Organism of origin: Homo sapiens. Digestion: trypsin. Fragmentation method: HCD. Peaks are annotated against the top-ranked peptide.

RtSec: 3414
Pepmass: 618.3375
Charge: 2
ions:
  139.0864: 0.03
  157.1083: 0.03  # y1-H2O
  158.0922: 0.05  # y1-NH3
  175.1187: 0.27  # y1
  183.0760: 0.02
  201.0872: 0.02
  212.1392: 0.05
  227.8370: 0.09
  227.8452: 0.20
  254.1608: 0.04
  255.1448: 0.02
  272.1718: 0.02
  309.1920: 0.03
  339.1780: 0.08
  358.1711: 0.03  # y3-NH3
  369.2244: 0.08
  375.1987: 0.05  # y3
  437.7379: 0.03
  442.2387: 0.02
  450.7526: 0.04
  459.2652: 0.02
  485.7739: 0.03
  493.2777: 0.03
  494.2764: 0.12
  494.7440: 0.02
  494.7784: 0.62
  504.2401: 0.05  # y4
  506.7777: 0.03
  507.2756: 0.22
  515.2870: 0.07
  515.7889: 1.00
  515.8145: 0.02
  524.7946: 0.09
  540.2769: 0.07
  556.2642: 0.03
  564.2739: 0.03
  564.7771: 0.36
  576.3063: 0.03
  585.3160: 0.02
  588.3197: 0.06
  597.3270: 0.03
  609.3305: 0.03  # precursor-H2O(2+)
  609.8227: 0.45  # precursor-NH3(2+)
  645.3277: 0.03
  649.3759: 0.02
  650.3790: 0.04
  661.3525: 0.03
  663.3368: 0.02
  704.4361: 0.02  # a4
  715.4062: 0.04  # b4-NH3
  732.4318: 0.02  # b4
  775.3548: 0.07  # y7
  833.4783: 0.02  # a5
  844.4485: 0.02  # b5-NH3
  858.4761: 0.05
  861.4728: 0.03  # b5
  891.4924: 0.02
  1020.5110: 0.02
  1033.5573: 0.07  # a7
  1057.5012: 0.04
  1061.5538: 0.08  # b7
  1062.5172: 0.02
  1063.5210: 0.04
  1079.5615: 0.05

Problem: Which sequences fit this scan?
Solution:
* (tmtpro)-RAAEEAER | fairly high

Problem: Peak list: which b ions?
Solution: b4, b5 and b7.

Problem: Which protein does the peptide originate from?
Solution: Hepatocyte growth factor-regulated tyrosine kinase substrate (HGS, O14964), residues 497 to 504.